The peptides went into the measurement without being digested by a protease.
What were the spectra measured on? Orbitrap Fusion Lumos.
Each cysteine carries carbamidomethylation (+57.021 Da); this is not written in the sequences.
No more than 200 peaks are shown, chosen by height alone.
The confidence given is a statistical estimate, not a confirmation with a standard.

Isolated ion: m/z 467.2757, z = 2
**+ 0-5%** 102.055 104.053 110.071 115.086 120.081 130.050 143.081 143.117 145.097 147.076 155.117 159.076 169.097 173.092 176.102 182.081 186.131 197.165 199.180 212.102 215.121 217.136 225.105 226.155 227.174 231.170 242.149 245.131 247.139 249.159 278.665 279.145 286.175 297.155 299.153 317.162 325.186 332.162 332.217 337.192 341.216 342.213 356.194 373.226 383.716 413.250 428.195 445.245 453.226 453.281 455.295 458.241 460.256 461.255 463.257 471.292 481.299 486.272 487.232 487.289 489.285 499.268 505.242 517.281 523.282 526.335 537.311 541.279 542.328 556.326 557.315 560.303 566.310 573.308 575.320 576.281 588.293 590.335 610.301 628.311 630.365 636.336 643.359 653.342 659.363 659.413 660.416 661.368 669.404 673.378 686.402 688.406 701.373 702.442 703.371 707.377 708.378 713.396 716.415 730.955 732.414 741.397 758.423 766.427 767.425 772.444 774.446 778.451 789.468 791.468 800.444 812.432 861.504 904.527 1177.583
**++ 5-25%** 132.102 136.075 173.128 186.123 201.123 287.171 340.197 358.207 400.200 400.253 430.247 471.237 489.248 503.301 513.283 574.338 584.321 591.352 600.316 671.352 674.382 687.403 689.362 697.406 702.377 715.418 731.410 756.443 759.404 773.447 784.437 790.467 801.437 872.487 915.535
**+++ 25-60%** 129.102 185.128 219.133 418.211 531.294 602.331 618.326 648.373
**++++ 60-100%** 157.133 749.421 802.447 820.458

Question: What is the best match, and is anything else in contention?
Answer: IATGKMLSL
Assignment confidence: firm

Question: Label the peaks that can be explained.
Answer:
y(1) +L 132.102
y(2) +S 219.133
y(3) +L 332.217
y(4) +M 463.257
y(5) +K 591.352
y(6) +G 648.373
y(7) +T 749.421
y(8) +A 820.458
b(2) +IA 185.128
b(3) +T 286.175
b(5) +GK 471.292
b(6) +M 602.331
b(7) +L 715.418
b(7)^2+ 358.207
b(8) +S 802.447
y(2)-H2O 201.123
y(4)-H2O 445.245
y(5)-H2O^2+ 287.171
y(6)-H2O 630.365
y(7)-H2O 731.410
b(4)-H2O 325.186
b(5)-H2O 453.281
b(6)-H2O 584.321
b(7)-H2O 697.406
b(8)-H2O 784.437
a(2) 157.133
a(6) 574.338
AT-CO internal 145.097
TG internal 159.076
AT internal 173.092
GK internal 186.123
ML-CO internal 217.136
ML internal 245.131
GKM internal 317.162
MLS internal 332.162
KML internal 373.226
TGKM internal 418.211
GKML internal 430.247
KMLS internal 460.256
immonium M 104.053
b(2) isotope 186.131
KMLS internal isotope 461.255
b(7) isotope 716.415
y(7)-H2O isotope 732.414

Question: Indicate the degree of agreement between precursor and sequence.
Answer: Expected m/z 467.2755; deviation +0.4 ppm.

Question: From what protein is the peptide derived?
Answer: Pro-cathepsin H (CTSH, P09668, Homo sapiens), residues 156 to 164.

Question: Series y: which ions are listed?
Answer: y1, y2, y3, y4, y5, y6, y7 and y8.